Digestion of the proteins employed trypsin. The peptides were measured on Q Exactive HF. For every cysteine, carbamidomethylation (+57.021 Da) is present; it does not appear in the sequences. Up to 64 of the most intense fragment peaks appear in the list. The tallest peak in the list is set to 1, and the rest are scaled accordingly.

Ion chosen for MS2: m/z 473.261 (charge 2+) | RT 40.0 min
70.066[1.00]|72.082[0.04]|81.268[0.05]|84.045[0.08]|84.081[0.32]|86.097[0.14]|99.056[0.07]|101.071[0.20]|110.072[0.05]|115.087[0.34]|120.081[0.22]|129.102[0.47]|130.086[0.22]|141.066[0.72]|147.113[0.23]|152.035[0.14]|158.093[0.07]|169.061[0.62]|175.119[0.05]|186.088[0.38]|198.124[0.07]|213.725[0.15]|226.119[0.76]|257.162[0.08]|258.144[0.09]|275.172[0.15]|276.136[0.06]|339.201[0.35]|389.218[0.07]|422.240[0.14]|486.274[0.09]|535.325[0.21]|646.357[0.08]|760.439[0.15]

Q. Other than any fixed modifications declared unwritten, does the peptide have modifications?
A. None to report.

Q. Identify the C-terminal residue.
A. Lysine, written K.

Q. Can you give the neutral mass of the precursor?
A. With 1.00728 as the proton mass, (m/z − 1.00728) × 2 = 944.507 Da.

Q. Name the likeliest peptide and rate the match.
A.
* ANPQLFQK - almost certain

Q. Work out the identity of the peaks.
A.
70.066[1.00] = immonium P|72.082[0.04] = ?|81.268[0.05] = ?|84.045[0.08] = immonium Q-NH3|84.081[0.32] = immonium K-NH3|86.097[0.14] = immonium L/I|99.056[0.07] = ?|101.071[0.20] = immonium Q|110.072[0.05] = ?|115.087[0.34] = ?|120.081[0.22] = immonium F|129.102[0.47] = y1-H2O|130.086[0.22] = y1-NH3|141.066[0.72] = ?|147.113[0.23] = y1|152.035[0.14] = ?|158.093[0.07] = a2|169.061[0.62] = b2-NH3|175.119[0.05] = ?|186.088[0.38] = b2|198.124[0.07] = int PQ-CO|213.725[0.15] = ?|226.119[0.76] = int PQ|257.162[0.08] = y2-H2O|258.144[0.09] = y2-NH3|275.172[0.15] = y2|276.136[0.06] = int FQ|339.201[0.35] = int PQL|389.218[0.07] = int QLF|422.240[0.14] = y3|486.274[0.09] = int PQLF|535.325[0.21] = y4|646.357[0.08] = y5-NH3|760.439[0.15] = y6